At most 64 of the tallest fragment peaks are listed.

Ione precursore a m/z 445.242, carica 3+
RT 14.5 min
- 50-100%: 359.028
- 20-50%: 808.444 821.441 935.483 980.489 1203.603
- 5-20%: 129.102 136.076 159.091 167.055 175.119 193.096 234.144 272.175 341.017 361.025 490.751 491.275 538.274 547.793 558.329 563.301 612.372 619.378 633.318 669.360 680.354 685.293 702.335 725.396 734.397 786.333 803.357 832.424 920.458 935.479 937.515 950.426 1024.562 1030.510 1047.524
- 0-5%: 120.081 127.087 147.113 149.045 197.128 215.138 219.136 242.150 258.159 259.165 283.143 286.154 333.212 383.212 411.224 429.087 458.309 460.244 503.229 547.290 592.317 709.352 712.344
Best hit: VWLNSDKGSISK
Est. probability: 0.90
Could also be: none close
Modified residues: none
Formula: C59H96N16O19
Calculated mass: 1332.7038 Da
Matched intensity: 15%
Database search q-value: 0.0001
Observed mass: 1332.704 Da
Fragment ions: y1-18 (129.102) | y1 (147.113) | imm W (159.091) | y2 (234.144) | a2 (258.159) | b2 (286.154) | y8^2 (411.224) | y5 (491.275) | y6 (619.378) | y7 (734.397) | y8 (821.441) | y9 (935.479)

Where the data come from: Biological source: Chlamydomonas reinhardtii. Experimental condition: material: cells, membrane-enriched pellet; treatment: control (UV-B blocked); time: 16 h; medium: High Salt Medium. Proteins were digested with trypsin. Acquired on Q Exactive HF.